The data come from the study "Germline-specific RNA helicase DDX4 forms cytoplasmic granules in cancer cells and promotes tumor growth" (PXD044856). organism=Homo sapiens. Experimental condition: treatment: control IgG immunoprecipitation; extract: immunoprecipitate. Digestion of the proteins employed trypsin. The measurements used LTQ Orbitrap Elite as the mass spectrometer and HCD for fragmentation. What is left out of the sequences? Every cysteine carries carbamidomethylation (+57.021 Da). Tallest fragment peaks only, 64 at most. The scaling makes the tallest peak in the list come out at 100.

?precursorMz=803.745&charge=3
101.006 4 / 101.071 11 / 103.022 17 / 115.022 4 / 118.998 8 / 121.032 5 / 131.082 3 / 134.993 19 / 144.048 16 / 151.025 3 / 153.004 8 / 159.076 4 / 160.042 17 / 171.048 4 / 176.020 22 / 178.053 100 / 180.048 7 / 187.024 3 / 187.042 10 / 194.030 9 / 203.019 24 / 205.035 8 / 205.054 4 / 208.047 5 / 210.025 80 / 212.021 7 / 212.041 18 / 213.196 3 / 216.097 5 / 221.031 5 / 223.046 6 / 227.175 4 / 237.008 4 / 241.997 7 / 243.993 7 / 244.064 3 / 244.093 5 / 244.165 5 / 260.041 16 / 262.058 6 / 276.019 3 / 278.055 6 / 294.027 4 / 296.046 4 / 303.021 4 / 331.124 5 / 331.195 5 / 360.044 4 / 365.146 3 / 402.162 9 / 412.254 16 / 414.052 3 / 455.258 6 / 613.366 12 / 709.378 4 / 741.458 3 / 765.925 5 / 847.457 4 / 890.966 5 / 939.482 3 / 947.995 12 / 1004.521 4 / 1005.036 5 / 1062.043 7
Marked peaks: 244.165 (y2), 331.195 (y3), 613.366 (y6), 741.458 (y7), 709.378 (y12 2+), 765.925 (y13 2+), 847.457 (y14 2+), 890.966 (y15 2+), 947.995 (y16 2+), 1004.521 (y17 2+), 1062.043 (y18 2+), 159.076 (b2), 402.162 (b4), 939.482 (y16-NH3 2+), 131.082 (a2), 101.071 (imm. Q)
Possible sequences:
1. ASQDINSYLSWFQQKPGKSPK: probable
PTMs: none; Monoisotopic mass: 2408.2125 Da; Share of listed intensity explained: 15%; Bond coverage: 12 of 20; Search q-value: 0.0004; Precursor neutral mass: 2408.213 Da